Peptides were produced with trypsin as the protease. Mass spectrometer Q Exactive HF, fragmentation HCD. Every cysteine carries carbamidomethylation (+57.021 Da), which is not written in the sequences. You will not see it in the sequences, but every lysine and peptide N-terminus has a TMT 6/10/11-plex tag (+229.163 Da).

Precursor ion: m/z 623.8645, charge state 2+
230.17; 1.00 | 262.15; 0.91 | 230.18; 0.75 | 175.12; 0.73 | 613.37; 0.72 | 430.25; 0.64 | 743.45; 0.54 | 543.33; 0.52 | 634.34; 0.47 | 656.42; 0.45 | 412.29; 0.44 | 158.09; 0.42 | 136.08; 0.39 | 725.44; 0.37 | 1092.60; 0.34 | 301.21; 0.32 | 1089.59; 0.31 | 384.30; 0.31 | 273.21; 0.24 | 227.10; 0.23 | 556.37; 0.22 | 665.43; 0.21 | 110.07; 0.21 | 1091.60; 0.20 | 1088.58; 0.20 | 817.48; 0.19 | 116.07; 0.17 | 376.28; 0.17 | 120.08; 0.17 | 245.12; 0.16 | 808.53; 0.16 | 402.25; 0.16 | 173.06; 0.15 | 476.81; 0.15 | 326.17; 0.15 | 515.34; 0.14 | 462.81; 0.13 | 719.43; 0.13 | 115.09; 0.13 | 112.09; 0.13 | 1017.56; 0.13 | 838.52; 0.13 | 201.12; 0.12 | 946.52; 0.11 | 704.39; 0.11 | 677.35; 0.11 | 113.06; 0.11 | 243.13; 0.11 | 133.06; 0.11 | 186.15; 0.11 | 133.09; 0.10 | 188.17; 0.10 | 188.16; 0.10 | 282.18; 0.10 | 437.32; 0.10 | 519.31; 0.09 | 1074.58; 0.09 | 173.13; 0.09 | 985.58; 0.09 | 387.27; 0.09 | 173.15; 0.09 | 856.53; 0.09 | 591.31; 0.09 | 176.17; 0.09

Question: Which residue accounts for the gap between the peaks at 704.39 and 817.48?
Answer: Here the gap is 113.09, a match for leucine or isoleucine (L/I) with its residue mass of 113.08.

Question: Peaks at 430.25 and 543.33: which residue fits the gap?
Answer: gap=113.08; residue=leucine or isoleucine (L/I); residue mass=113.08

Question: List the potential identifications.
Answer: AEILSLESR
Reliability: 99%

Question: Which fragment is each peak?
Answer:
112.09,R-NH3 immonium
158.09,y1-NH3
173.13,internal LS-CO
175.12,y1
201.12,internal LS
230.17,cleaved tag
243.13,internal EI
245.12,y2-NH3
262.15,y2
273.21,a1
301.21,b1
402.25,a2
430.25,b2
515.34,a3
543.33,b3
591.31,y5
656.42,b4
704.39,y6
725.44,b5-H2O
743.45,b5
817.48,y7
838.52,b6-H2O
856.53,b6
946.52,y8
985.58,b7
Probably mixed in: AFADPEVLR/2 at m/z 623.85, with y3 387.27, b3 519.31, y5 613.37, b4 634.34